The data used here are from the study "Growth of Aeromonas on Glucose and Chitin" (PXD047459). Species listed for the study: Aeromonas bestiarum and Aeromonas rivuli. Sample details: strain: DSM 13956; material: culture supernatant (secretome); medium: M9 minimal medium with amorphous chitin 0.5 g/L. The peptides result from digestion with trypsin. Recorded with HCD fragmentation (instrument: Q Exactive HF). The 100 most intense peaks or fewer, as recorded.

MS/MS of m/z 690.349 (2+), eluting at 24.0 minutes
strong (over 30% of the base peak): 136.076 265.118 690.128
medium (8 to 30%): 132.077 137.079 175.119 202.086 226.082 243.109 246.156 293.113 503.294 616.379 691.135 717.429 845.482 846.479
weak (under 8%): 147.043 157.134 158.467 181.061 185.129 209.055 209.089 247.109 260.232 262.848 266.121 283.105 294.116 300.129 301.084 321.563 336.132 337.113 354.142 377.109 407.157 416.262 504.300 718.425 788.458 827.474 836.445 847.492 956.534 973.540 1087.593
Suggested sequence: YENQGATLSGIAR
Probability: 0.99
Chemical formula: C58H94N18O21
Monoisotopic mass: 1378.6841 Da
Ion assignments: 136.076 is imm Y, 137.079 is imm Y 13C, 157.134 is IA-CO internal, 175.119 is y1+, 185.129 is IA internal, 243.109 is NQ internal, 246.156 is y2+, 265.118 is a2+, 266.121 is a2+ 13C, 293.113 is b2+, 294.116 is b2+ 13C, 300.129 is NQG internal, 407.157 is b3+, 416.262 is y4+, 503.294 is y5+, 504.300 is y5+ 13C, 616.379 is y6+, 717.429 is y7+, 718.425 is y7+ 13C, 788.458 is y8+, 827.474 is y9-H2O+, 845.482 is y9+, 846.479 is y9+ 13C, 973.540 is y10+, 1087.593 is y11+